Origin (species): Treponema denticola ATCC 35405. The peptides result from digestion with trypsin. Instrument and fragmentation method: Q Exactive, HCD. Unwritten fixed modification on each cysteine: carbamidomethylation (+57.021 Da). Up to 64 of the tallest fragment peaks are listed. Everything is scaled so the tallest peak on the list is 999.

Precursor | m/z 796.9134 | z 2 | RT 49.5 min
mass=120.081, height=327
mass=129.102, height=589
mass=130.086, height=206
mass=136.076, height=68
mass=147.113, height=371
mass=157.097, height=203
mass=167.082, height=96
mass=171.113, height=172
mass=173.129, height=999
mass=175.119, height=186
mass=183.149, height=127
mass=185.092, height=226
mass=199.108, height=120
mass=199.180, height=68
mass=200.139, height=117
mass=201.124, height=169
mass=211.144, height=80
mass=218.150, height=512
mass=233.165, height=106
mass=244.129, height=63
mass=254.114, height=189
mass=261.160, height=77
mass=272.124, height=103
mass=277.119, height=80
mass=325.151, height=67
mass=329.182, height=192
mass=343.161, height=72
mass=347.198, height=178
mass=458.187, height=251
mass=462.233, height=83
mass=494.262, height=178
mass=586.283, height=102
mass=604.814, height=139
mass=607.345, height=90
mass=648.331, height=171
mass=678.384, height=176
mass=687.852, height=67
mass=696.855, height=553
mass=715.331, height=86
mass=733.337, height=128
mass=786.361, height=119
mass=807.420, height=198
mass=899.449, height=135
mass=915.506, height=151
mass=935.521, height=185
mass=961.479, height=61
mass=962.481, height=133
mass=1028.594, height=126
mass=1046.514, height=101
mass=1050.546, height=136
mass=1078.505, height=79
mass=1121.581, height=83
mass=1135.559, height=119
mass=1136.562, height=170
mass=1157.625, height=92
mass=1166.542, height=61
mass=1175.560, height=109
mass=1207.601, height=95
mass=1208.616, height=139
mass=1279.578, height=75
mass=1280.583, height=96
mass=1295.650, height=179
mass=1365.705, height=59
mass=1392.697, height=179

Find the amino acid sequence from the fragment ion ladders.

The 2+ precursor ion, m/z 796.9134, has neutral mass 1591.812 Da.

y fragments, read from the C-terminus, starting with one water and one proton (19.018):
y1 147.113: +128.095 = K
y2 218.150: +71.037 = A
y3 347.198: +129.048 = E
y4 494.262: +147.064 = F
y5 607.345: +113.083 = L/I
y6 678.384: +71.039 = A
y7 807.420: +129.036 = E
y8 935.521: +128.101 = K
y9 1050.546: +115.025 = D
y10 1121.581: +71.035 = A
y11 1208.616: +87.035 = S
y12 1295.650: +87.034 = S
y13 1392.697: +97.047 = P
How far from the last y ion to MH+? 200.12 = perhaps L/I + S, or T + V (order unknown)

These steps get as far as <200.12>PSSADKEALFEAK, leaving the gaps open. Mass does not tell L from I, so L stands for either.

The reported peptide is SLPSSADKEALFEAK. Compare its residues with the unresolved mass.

SL weighs 200.116, for the gap of 200.12.
Whole peptide: calculated 1591.809 Da, measured 1591.812.

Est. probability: 0.99
Annotation: {"173.13": "a2", "129.10": "y1-H2O", "696.86": "y13++", "218.15": "y2", "147.11": "y1", "120.08": "immonium F", "458.19": "int(PSSAD)", "185.09": "int(PS)", "130.09": "y1-NH3", "157.10": "int(PS-CO)", "807.42": "y7", "329.18": "y3-H2O", "254.11": "int(PSS-H2O)", "935.52": "y8", "1392.70": "y13", "1295.65": "y12", "347.20": "y3", "494.26": "y4", "678.38": "y6", "648.33": "y12++", "201.12": "b2", "604.81": "y11++", "1208.62": "y11", "1050.55": "y9", "183.15": "int(LP-CO)", "200.14": "y2-H2O", "233.17": "int(LF-CO)", "272.12": "int(PSS)", "586.28": "int(PSSADK)", "167.08": "int(PS-H2O)", "607.35": "y5", "1121.58": "y10", "277.12": "int(FE)", "211.14": "int(LP)", "261.16": "int(LF)", "343.16": "int(PSSA)", "687.85": "y13-H2O++", "244.13": "int(DK)"}